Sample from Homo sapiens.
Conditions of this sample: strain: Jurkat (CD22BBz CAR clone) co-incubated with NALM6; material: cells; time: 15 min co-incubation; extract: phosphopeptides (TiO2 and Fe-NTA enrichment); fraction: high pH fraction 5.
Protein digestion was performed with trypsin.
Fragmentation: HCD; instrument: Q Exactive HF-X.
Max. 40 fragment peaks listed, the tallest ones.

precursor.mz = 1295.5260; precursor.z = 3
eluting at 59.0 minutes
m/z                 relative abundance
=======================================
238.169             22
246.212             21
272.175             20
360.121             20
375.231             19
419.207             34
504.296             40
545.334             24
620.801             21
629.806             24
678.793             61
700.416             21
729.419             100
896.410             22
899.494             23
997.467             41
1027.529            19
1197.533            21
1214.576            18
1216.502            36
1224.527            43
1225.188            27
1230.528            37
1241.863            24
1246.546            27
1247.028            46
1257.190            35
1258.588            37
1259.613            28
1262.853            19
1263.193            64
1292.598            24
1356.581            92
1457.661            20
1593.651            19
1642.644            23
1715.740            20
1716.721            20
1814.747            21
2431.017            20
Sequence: IK[+4.0251]EEPVS[+79.9663]EEGEEDEEQEAEEEPM[+15.9949]DTS[+79.9663]PSGLHSK[+4.0251] - very likely
Calculated monoisotopic mass: 3883.5519 Da
Intensity explained: 60%
Bonds covered: 11 of 32
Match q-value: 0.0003
Protein's organism: Homo sapiens
Peak annotations:
238.17,y2+
375.23,y3+
545.33,y5+
729.42,y7+
896.41,y8+
997.47,y9+
1356.58,y12+
678.79,y12++
1814.75,y16+
246.21,b2+
504.30,b4+
700.42,b6+
899.49,y9-H3PO4+
1258.59,y12-H3PO4+
629.81,y12-H3PO4++
1027.53,b9-H3PO4+
1457.66,b13-H3PO4+
1715.74,b15-H3PO4+
2431.02,b21-H3PO4+
1262.85,p-H3PO4+++
360.12,int PM[+15.9949]D
1263.19,p-H3PO4+++ iso1